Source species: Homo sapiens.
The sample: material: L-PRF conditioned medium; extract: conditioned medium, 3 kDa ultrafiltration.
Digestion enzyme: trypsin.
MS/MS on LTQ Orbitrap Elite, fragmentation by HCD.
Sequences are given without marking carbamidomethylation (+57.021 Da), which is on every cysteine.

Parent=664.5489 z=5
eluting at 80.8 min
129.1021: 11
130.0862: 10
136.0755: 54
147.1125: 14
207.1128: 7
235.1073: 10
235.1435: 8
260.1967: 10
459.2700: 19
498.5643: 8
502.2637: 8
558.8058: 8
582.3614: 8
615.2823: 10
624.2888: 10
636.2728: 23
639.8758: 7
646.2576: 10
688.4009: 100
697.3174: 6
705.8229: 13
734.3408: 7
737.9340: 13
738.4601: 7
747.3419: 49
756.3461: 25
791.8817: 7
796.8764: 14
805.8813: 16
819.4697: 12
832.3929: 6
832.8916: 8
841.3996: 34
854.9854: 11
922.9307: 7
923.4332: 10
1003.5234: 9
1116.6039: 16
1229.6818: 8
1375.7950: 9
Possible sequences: {"KTHIQDNHDGTYTVAYVPDVTGRYTILIK": 0.90}
Theoretical neutral mass: 3317.7044 Da
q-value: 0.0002
Protein's organism: Homo sapiens
Order not shown by the fragments: K1-T11, V20-L27
Interpreted peaks: 147.1125 y1+, 260.1967 y2+, 582.3614 y10++, 639.8758 y11++, 1375.7950 y12+, 688.4009 y12++, 459.2700 y12+++, 737.9340 y13++, 819.4697 y14++, 854.9854 y15++, 624.2888 b11++, 705.8229 b12++, 756.3461 b13++, 805.8813 b14++, 841.3996 b15++, 922.9307 b16++, 129.1021 y1-H2O+, 130.0862 y1-NH3+, 615.2823 b11-H2O++, 747.3419 b13-H2O++, 796.8764 b14-H2O++, 832.3929 b15-H2O++, 832.8916 b15-NH3++, 207.1128 int(AY-CO), 235.1073 int(AY), 136.0755 immonium Y, 923.4332 b16++ M+1